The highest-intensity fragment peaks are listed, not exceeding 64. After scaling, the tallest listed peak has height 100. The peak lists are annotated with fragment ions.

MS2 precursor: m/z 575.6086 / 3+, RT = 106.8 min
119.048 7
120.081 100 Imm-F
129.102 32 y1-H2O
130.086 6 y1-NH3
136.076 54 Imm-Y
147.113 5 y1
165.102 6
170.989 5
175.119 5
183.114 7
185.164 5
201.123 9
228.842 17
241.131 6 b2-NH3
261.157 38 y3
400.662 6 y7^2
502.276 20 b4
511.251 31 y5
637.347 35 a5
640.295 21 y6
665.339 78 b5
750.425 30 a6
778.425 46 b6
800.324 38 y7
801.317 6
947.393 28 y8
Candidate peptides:
1) TRPFYIFC(+57.02)ESYGGK - 99%
Formula: C80H113N19O22S
Theoretical neutral mass: 1723.8028 Da
Explained intensity: 89%
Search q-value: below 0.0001
Protein match: Retinoid-inducible serine carboxypeptidase (CELE_Y32F6A.5, G5EDP0)
Precursor neutral mass: 1723.804 Da
Residues the ladder does not order: T1-F4, S10-Y11

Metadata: The sample under study is from Caenorhabditis elegans. The study asks how C. elegans encodes a learned salt concentration, and seeks neuronal targets of the kinase PKC-1. Neuron-specific proteins were biotinylated by pan-neuronal TurboID and enriched with streptavidin. Total and phosphopeptide profiles were then compared between pkc-1 loss-of-function mutants and worms expressing gain-of-function pkc-1 pan-neuronally, in triplicate. Young adult worms sonicated in PTS buffer; biotinylated proteins enriched on streptavidin agarose; reduced, alkylated, trypsin digested, detergent removed, C18 desalted. The sample: material: whole animals, neuronal proteins labelled by TurboID; genotype: pan-neuronal pkc-1(A160E) gain of function; pan-neuronal TurboID; time: young adult; extract: streptavidin-enriched proteins, total peptides. The digestion used trypsin. Acquired on Q Exactive HF with HCD.